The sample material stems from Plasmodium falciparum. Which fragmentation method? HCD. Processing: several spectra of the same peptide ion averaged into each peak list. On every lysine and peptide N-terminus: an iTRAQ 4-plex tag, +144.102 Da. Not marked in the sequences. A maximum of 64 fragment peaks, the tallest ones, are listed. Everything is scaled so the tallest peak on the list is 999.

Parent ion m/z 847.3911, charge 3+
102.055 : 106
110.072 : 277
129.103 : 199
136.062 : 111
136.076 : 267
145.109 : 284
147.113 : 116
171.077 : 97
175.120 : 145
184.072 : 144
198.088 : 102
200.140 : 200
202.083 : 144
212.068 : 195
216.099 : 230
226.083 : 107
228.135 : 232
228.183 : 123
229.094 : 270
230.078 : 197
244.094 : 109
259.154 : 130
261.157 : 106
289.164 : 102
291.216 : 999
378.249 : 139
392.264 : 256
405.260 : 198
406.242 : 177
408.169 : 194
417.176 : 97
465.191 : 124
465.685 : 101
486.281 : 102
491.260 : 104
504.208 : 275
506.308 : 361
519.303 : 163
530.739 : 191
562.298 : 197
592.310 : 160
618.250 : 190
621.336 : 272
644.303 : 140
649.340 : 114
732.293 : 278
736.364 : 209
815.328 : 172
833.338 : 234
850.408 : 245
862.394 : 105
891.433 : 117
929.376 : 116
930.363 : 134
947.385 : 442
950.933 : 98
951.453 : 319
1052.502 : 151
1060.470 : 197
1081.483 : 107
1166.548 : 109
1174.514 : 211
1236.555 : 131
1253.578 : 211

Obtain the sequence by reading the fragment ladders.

Precursor: m/z 847.3911; charge: 3+; neutral mass: 2539.151 Da.

y series, read from the C-terminus, beginning at water plus a proton (19.018):
y1 291.216: +272.198 = K(+144.10)
y2 392.264: +101.048 = T
y3 506.308: +114.044 = N
y4 621.336: +115.028 = D
y5 736.364: +115.028 = D
y6 850.408: +114.044 = N
y7 951.453: +101.045 = T
y8 1052.502: +101.049 = T
y9 1166.548: +114.046 = N
y10 1253.578: +87.030 = S
From the last y ion to the whole peptide (MH+): 1286.58 = a gap of unknown composition

b series, read from the N-terminus, starting from a proton (1.007):
b? 504.208: +503.201 = a gap of unknown composition
b? 618.250: +114.042 = N
b? 732.293: +114.043 = N
b? 833.338: +101.045 = T
b? 947.385: +114.047 = N
b? 1060.470: +113.085 = L/I
b? 1174.514: +114.044 = N

From b 1174.514, y 1253.578 and the neutral mass: 113.07 = L/I

The steps fix [503.201]NNTNLNLSNTTNDDNTK, where a mass stands for residues that they leave open. Mass does not tell L from I, so L stands for either.

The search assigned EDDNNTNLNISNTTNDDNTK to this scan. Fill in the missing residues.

The gap of 503.201 is (itraq4)-EDD, calculated 503.199.
The whole peptide comes to 2539.151 Da, against 2539.151 measured.

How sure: very strong, 99%
Fragment matches: 291.216 [y1]; 392.264 [y2]; 506.308 [y3]; 621.336 [y4]; 736.364 [y5]; 850.408 [y6]; 951.453 [y7]; 1052.502 [y8]; 1166.548 [y9]; 1253.578 [y10]; 504.208 [b3]; 618.250 [b4]; 732.293 [b5]; 833.338 [b6]; 947.385 [b7]; 1060.470 [b8]; 1174.514 [b9]; 1236.555 [y10-NH3]; 815.328 [b6-H2O]; 929.376 [b7-H2O]; 930.363 [b7-NH3]; 184.072 [int(SN-H2O)]; 198.088 [int(NT-H2O)]; 200.140 [int(NL-CO)]; 202.083 [int(SN)]; 216.099 [int(NT)]; 228.135 [int(NL)]; 229.094 [int(NN)]; 230.078 [int(DN)]; 102.055 [E immonium]; 145.109 [intact tag]